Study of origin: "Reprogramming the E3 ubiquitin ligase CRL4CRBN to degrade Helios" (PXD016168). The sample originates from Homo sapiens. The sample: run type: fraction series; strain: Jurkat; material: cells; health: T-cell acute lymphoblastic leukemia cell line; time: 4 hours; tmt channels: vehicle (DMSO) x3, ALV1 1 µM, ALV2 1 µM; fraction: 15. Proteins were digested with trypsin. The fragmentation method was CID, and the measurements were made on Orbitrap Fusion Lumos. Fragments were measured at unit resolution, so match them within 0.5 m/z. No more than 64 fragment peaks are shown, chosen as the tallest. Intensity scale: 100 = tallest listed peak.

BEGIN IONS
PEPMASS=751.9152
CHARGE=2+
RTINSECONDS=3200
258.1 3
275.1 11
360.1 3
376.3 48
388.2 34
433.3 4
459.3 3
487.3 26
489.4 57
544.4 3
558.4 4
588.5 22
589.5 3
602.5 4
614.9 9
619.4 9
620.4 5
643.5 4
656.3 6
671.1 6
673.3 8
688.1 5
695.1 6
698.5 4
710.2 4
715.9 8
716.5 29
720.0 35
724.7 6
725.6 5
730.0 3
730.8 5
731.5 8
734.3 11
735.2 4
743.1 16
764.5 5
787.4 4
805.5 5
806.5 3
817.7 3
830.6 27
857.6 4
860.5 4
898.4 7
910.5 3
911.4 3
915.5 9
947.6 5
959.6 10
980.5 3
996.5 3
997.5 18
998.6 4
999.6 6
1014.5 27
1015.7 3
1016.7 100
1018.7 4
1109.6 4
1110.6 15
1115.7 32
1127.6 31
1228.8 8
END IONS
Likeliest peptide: NC[Carbamidomethyl]LVGENQVIK[TMT6plex] - very high
Theoretical neutral mass: 1501.8126 Da
Share of listed intensity explained: 78%
Backbone bonds with an ion: 10 of 10
Source protein: Tyrosine-protein kinase ITK/TSK (ITK, Q08881)
Taxon: Homo sapiens
Measured neutral mass: 1501.816 Da
Identified fragments: 1016.7 y7; 489.4 y2; 376.3 y1; 388.2 b3; 1115.7 y8; 1127.6 b10; 716.5 y4; 1014.5 b9; 830.6 y5; 487.3 b4; 588.5 y3; 997.5 b9-NH3; 743.1 p-H2O(2+); 1110.6 b10-NH3; 275.1 b2; 959.6 y6; 614.9 y9(2+); 915.5 b8; 673.3 b6; 1228.8 y9; 898.4 b8-NH3; 999.6 y7-NH3; 656.3 b6-NH3; 695.1 y10(2+); 698.5 y4-H2O; 787.4 b7; 558.4 y8(2+); 1109.6 b10-H2O; 459.3 a4; 544.4 b5; 996.5 b9-H2O; 258.1 b2-NH3; 1015.7 b9 13C; 589.5 y3 13C; 360.1 a3